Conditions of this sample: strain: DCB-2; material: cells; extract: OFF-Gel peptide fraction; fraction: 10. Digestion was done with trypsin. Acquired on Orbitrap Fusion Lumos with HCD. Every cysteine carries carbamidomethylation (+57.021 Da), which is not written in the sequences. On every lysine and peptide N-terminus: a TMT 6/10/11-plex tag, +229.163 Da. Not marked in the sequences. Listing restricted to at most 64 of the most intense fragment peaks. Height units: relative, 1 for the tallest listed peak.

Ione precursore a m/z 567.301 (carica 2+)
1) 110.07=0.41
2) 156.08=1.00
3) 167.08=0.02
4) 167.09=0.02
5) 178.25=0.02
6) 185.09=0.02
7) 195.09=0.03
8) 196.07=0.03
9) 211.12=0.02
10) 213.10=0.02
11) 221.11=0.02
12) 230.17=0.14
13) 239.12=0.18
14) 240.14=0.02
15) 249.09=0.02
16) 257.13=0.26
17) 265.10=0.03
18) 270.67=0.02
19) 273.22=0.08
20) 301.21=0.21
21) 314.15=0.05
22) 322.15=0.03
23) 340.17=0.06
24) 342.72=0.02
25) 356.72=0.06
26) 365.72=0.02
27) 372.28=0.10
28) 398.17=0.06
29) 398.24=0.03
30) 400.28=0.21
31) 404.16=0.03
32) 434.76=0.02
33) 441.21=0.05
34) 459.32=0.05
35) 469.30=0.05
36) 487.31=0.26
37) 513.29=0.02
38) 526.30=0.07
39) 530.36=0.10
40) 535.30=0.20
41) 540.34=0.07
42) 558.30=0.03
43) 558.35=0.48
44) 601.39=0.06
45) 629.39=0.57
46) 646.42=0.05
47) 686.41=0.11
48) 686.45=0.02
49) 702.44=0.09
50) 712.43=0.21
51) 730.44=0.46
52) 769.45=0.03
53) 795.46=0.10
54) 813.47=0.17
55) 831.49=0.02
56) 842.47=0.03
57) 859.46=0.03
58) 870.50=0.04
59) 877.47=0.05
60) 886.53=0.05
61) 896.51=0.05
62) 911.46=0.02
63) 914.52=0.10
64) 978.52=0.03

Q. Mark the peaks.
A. 156.08 = y1, 629.39 = b5, 558.35 = b4, 730.44 = b6, 110.07 = imm. H, 257.13 = y2, 487.31 = b3, 400.28 = b2, 301.21 = b1, 712.43 = b6-18, 535.30 = precursor-64(2+), 239.12 = y2-18, 813.47 = b7-64, 230.17 = tag ion, 530.36 = a4, 914.52 = b8-64, 372.28 = a2, 702.44 = a6, 273.22 = a1, 540.34 = b4-18, 601.39 = a5, 340.17 = y3-64, 877.47 = b7, 459.32 = a3, 469.30 = b3-18, 441.21 = y4-64, 978.52 = b8, 558.30 = precursor-18(2+), 859.46 = b7-18, 404.16 = y3, 249.09 = int TM[Oxidation]

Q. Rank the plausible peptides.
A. AVSAATM[Oxidation]TH (prob. 99%)

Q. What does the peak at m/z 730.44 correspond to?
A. The peak at m/z 730.44 belongs to b6, i.e. the first 6 residues (AVSAAT), charge 1+.

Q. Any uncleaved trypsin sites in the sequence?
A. The peptide contains none.

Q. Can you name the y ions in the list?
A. y1, y2 and y3.

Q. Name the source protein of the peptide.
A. non-specific serine/threonine protein kinase (Dhaf_3844, B8FS72), residues 156 to 164.